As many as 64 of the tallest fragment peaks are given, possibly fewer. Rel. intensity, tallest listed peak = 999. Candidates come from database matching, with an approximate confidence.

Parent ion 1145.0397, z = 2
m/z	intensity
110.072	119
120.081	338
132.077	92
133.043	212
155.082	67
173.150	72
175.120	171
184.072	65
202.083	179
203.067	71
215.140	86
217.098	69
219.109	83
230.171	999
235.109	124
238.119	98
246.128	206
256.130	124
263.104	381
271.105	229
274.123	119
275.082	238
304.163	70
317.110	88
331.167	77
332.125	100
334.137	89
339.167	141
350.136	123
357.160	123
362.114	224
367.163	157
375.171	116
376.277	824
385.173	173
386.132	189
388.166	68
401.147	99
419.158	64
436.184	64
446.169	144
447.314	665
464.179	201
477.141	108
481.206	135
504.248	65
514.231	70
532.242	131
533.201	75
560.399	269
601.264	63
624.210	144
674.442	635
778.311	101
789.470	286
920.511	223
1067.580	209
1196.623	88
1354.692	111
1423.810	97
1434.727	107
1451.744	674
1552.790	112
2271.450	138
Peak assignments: 376.28 -> y1; 447.31 -> y2; 560.40 -> y3; 674.44 -> y4; 789.47 -> y5; 920.51 -> y6; 1067.58 -> y7; 1196.62 -> y8; 1354.69 -> y10; 1451.74 -> y11; 1552.79 -> y12; 263.10 -> b2; 350.14 -> b3; 464.18 -> b4; 624.21 -> b5; 1434.73 -> y11-NH3; 332.13 -> b3-H2O; 446.17 -> b4-H2O; 235.11 -> a2; 436.18 -> a4; 155.08 -> PG internal; 184.07 -> SN-H2O internal; 202.08 -> SN internal; 203.07 -> DS internal; 215.14 -> IT internal; 238.12 -> TPG-H2O internal; 246.13 -> C[Carbamidomethyl]I-CO internal; 256.13 -> TPG internal; 274.12 -> C[Carbamidomethyl]I internal; 275.08 -> NC[Carbamidomethyl] internal; 317.11 -> DSN internal; 357.16 -> C[Carbamidomethyl]IT-H2O internal; 362.11 -> SNC[Carbamidomethyl] internal; 375.17 -> C[Carbamidomethyl]IT internal; 385.17 -> PGTE internal; 388.17 -> NC[Carbamidomethyl]I internal; 477.14 -> DSNC[Carbamidomethyl] internal; 532.24 -> PGTEF internal; 120.08 -> imm. F; 133.04 -> imm. C(cam); 230.17 -> tag ion
Best match: FDSNC[Carbamidomethyl]ITPGTEFMDNLAK[TMT6plex] (prob. 0.99)
Modified residues: carbamidomethylation on C5 and a TMT 6/10/11-plex tag on K18; Molecular formula: C96[13C]4H154N23[15N]O33S2; Theoretical neutral mass: 2288.0656 Da; Error: -0.3 ppm; Backbone bonds with an ion: 15 of 17; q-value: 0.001; Protein: 5'-3' exoribonuclease 2 (XRN2, Q9H0D6); Position in protein: 155-172; Species: Homo sapiens; Precursor neutral mass: 2288.065 Da

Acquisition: Organism: Homo sapiens. Sample details: strain: iPSC line with NKX2-1 GFP and SFTPC tdTomato reporters; material: iPSC-derived alveolar epithelial type 2 cells; genotype: doxycycline-inducible KRAS G12D in AAVS1; extract: whole proteome; tmt mix: doxycycline vs vehicle. Enzyme: trypsin. MS used: Q Exactive HF-X. Fragments with a clear isotope pattern were recalculated as singly charged ions.